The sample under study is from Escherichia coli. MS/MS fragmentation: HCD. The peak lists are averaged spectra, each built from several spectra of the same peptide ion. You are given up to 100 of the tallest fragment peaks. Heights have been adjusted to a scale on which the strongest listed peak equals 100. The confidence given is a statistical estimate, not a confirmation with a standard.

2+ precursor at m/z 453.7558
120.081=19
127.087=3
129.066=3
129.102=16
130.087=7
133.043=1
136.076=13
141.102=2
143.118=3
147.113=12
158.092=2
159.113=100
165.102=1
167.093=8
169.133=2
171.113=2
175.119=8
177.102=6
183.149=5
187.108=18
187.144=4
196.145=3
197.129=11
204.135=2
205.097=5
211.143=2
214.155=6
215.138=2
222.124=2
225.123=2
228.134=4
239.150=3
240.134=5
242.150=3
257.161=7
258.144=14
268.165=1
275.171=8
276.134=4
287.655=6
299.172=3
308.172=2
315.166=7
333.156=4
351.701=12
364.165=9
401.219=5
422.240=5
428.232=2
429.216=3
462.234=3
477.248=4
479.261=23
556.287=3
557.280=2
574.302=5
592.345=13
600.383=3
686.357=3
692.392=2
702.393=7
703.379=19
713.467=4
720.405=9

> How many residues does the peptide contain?
8 residues.

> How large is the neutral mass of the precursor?
905.497 Da, from (m/z − 1.00728) × 2.

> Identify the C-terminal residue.
K (lysine).

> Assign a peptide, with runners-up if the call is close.
SVQIGFQK
Confidence: 99%

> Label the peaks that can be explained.
120.081,immonium F
129.102,y1-18
130.087,y1-17
143.118,internal-IG-28
147.113,y1
159.113,a2
171.113,internal-IG
177.102,internal-GF-28
187.108,b2
205.097,internal-GF
214.155,internal-QI-28
228.134,internal-VQ
240.134,y4^2
242.150,internal-QI
257.161,y2-18
258.144,y2-17
275.171,y2
276.134,internal-FQ
299.172,internal-QIG
315.166,b3
333.156,internal-GFQ
422.240,y3
462.234,y4-17
479.261,y4
592.345,y5
703.379,y6-17
720.405,y6

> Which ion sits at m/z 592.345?
Peak m/z 592.345 -> y5: the last 5 residues (IGFQK), charge 1+.

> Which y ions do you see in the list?
y1, y2, y3, y4, y5 and y6.

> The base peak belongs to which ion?
Assignment for m/z 159.113: a2, i.e. the first 2 residues (SV), charge 1+, minus CO.